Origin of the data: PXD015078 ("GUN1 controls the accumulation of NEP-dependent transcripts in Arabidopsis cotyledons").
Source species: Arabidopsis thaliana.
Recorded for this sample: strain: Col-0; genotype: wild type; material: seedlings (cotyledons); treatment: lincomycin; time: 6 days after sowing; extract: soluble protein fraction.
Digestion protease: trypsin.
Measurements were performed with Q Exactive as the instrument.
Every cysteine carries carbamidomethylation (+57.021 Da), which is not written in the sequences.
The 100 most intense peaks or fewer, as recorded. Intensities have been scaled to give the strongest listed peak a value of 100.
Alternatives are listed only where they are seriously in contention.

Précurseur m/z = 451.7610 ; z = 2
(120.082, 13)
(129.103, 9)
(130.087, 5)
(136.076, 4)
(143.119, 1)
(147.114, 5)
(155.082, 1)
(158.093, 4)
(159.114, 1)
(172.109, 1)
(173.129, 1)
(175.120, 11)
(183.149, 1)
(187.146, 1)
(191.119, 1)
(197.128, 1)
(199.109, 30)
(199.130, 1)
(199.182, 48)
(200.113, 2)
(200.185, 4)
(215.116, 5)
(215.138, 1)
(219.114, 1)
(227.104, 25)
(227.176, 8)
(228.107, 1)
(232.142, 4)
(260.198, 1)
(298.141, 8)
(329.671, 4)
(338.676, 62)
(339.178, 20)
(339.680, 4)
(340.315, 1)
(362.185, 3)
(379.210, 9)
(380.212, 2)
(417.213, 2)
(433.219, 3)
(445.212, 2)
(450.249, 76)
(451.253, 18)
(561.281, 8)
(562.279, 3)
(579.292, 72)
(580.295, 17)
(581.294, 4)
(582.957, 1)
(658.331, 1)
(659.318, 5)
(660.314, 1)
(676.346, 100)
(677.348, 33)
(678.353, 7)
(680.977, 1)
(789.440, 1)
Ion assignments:
676.346 → y6
579.292 → y5
338.676 → y6 2+
199.182 → a2
677.348 → y6 13C
199.109 → internal PE-CO
227.104 → internal PE
339.178 → y6 2+ 13C
580.295 → y5 13C
120.082 → immonium F
175.120 → y1
379.210 → y3
227.176 → b2
298.141 → internal PEA
561.281 → y5-H2O
678.353 → y6 13C2
215.116 → y2-NH3
659.318 → y6-NH3
581.294 → y5 13C2
232.142 → y2
158.093 → y1-NH3
200.185 → a2 13C
339.680 → y6 2+ 13C2
329.671 → y6-H2O 2+
562.279 → y5-H2O 13C
362.185 → y3-NH3
433.219 → y4-NH3
380.212 → y3 13C
200.113 → internal PE-CO 13C
445.212 → internal PEAF
228.107 → internal PE 13C
191.119 → internal AF-CO
658.331 → y6-H2O
219.114 → internal AF
First choice: LLPEAFGR (confidence 0.99)
Theoretical neutral mass: 901.5022 Da; Bonds covered: 5 of 7; Neutral mass: 901.507 Da; Stretches of unproven order: E4-A5